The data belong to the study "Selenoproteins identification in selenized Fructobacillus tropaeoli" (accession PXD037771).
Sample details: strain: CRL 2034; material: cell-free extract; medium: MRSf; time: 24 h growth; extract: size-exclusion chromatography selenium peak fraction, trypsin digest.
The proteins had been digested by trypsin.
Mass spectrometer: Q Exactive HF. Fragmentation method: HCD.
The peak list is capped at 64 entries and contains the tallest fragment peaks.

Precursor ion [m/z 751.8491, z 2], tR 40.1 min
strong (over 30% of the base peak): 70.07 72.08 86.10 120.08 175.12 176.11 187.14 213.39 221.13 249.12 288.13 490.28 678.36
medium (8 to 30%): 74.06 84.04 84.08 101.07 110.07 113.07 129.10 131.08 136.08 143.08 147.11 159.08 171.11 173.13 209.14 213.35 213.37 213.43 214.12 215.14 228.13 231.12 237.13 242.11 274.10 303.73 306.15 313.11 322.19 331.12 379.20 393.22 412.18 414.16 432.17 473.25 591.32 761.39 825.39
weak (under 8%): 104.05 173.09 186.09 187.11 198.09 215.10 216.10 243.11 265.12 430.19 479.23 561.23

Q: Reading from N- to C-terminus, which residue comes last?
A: The residue is arginine (R).

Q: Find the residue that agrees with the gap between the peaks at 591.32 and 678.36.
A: The residue mass of serine (S) is 87.03, which matches the gap of 87.04.

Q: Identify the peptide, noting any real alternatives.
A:
* FTGTGDVM[Oxidation]STPAFR, probability 99%

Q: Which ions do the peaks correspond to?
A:
490.28 → y4
120.08 → Imm-F
221.13 → a2
72.08 → Imm-V
249.12 → b2
70.07 → Imm-P
175.12 → y1
678.36 → y6
288.13 → b3-H2O
159.08 → int(TG)
231.12 → b2-H2O
761.39 → y7-CH4SO
331.12 → int(GTGD)
591.32 → y5
74.06 → Imm-T
322.19 → y2
131.08 → int(TG-CO)
274.10 → int(TGD)
393.22 → y3
306.15 → b3
825.39 → y7
473.25 → y4-NH3
187.11 → int(DV-CO)
198.09 → int(GTG-H2O)
215.10 → int(DV)
216.10 → int(GTG)
104.05 → Imm-M
561.23 → b6-H2O

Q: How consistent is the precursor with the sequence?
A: Theory gives m/z 751.8508; the error is then -2.3 ppm.

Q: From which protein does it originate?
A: Permease component (SalY) (R53137_KAKDMLNK_01160, A0ABM9MY30), residues 370 to 383.